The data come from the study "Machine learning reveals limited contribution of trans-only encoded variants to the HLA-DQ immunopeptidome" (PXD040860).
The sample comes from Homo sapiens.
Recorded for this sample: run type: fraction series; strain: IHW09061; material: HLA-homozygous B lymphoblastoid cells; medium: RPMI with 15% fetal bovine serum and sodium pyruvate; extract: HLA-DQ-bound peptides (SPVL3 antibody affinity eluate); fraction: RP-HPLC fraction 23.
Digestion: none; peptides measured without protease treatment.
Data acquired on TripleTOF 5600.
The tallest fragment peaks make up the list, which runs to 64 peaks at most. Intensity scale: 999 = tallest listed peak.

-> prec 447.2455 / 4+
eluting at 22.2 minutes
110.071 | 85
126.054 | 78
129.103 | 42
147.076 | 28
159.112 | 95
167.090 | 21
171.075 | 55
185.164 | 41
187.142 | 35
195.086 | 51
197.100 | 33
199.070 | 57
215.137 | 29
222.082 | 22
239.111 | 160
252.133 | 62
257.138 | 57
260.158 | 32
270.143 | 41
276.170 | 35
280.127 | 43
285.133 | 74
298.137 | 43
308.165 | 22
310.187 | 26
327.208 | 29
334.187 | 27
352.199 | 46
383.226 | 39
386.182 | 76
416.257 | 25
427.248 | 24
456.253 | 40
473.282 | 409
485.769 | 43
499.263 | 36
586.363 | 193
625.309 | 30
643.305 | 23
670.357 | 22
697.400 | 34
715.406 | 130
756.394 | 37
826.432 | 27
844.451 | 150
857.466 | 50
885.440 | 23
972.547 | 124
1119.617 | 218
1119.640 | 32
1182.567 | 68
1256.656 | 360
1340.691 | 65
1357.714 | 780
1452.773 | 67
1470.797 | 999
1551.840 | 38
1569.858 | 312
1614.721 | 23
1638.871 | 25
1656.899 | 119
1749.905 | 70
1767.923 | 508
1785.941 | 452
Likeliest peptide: ESVITHFKEEIGRLQ (99%)
Modified residues: none; Elemental formula: C79H128N22O25; Calculated mass: 1784.9421 Da; Mass error: +6.0 ppm; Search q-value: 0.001; Organism: Homo sapiens
Assigned peaks: 110.071 Imm-H; 147.076 y1; 187.142 int IT-28; 199.070 b2-18; 215.137 int IT; 239.111 int TH; 257.138 int HF-28; 260.158 y2; 276.170 int FK; 285.133 int HF; 298.137 b3-18; 334.187 int ITH-18; 352.199 int ITH; 386.182 int THF; 416.257 y3; 456.253 y4-17; 473.282 y4; 499.263 int ITHF; 586.363 y5; 670.357 y11-18^2; 697.400 y6-18; 715.406 y6; 826.432 y7-18; 844.451 y7; 972.547 y8; 1119.617 y9; 1182.567 b10-18; 1256.656 y10; 1340.691 y11-17; 1357.714 y11; 1452.773 y12-18; 1470.797 y12; 1551.840 y13-18; 1569.858 y13; 1638.871 y14-18; 1656.899 y14; 1785.941 precursor